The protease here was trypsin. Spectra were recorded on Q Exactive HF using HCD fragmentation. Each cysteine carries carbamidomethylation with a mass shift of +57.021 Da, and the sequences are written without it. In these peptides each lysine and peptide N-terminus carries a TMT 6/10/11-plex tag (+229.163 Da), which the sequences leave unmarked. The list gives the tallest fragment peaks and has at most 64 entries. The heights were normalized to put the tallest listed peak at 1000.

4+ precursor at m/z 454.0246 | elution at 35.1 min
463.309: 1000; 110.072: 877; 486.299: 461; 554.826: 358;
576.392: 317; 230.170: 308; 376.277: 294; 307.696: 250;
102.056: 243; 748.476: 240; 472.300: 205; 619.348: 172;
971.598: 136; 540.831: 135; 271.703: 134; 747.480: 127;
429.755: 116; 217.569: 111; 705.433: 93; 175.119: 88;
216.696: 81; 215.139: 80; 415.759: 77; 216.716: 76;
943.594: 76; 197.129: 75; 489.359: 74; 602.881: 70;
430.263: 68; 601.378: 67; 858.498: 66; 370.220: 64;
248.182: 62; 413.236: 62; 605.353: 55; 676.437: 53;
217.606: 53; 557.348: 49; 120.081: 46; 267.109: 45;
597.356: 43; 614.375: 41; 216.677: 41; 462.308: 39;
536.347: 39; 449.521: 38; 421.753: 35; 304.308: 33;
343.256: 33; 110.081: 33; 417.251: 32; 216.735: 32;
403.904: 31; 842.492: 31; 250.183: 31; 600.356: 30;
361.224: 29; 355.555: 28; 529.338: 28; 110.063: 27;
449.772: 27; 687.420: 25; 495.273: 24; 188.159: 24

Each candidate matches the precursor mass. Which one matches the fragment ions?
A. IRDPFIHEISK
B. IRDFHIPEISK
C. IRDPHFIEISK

The answer is A. Per candidate, the matched b and y ions number 19 for A, 13 for B and 13 for C.

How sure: confident, 99%
Annotated peaks:
imm. E	102.056
imm. H	110.072
imm. F	120.081
whole tag	230.170
b2²⁺	250.183
internal HE	267.109
b3²⁺	307.696
b1	343.256
b7³⁺	370.220
y1	376.277
b8³⁺	413.236
y5²⁺	421.753
b5²⁺	429.755
precursor-H2O⁴⁺	449.521
precursor-NH3⁴⁺	449.772
y2	463.309
b6²⁺	486.299
internal PFIH	495.273
b7²⁺	554.826
y3	576.392
b3-NH3	597.356
y8²⁺	600.356
b3	614.375
b8²⁺	619.348
y4-H2O	687.420
y4	705.433
y5	842.492
b5	858.498
a6	943.594
b6	971.598